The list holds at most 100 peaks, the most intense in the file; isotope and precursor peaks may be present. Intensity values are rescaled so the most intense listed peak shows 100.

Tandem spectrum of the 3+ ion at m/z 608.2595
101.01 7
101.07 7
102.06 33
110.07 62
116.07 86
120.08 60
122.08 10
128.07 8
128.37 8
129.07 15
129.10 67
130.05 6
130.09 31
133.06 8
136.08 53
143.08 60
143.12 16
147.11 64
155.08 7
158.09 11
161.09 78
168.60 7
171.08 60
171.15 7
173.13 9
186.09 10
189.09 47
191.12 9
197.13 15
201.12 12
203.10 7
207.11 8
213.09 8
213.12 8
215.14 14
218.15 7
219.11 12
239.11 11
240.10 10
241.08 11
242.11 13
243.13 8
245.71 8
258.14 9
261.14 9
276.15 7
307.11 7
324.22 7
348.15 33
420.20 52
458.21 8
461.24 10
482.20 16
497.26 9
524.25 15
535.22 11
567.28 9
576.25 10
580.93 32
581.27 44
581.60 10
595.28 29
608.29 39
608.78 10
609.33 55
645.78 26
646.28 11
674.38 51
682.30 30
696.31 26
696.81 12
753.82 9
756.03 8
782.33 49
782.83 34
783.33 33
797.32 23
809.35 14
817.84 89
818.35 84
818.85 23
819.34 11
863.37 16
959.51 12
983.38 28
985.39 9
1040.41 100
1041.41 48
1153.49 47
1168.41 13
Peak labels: 420.20 (y3+ +NRM) | 535.22 (y4+ +D) | 682.30 (y5+ +F) | 797.32 (y6+ +D) | 983.38 (y8+ +GE) | 1040.41 (y9+ +G) | 1153.49 (y10+ +L) | 645.78 (y11++ +H) | 696.31 (y12++ +T) | 753.82 (y13++ +D) | 782.33 (y14++ +G) | 817.84 (y15++ +A) | 189.09 (b2+ +ST) | 809.35 (y15-NH3++) | 171.08 (b2-H2O+) | 242.11 (b3-H2O+) | 161.09 (a2+) | 101.07 (int AG-CO) | 129.07 (int AG) | 239.11 (int TH) | 102.06 (Imm-E) | 110.07 (Imm-H) | 120.08 (Imm-F) | 646.28 (y11++ isotope) | 696.81 (y12++ isotope) | 782.83 (y14++ isotope) | 783.33 (y14++ 2nd isotope) | 818.35 (y15++ isotope) | 818.85 (y15++ 2nd isotope) | 1041.41 (y9+ isotope)
Sequences that fit: {"STAGDTHLGGEDFDNRM": 0.99}
PTMs: none
Monoisotopic mass: 1821.7588 Da
Cleavages seen: 12 of 16
Order not shown by the fragments: S1-T2, G10-E11, N15-M17

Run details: Species of origin: Homo sapiens. The sample: method: Q Exactive, LC-MS/MS. The fragmentation method was HCD.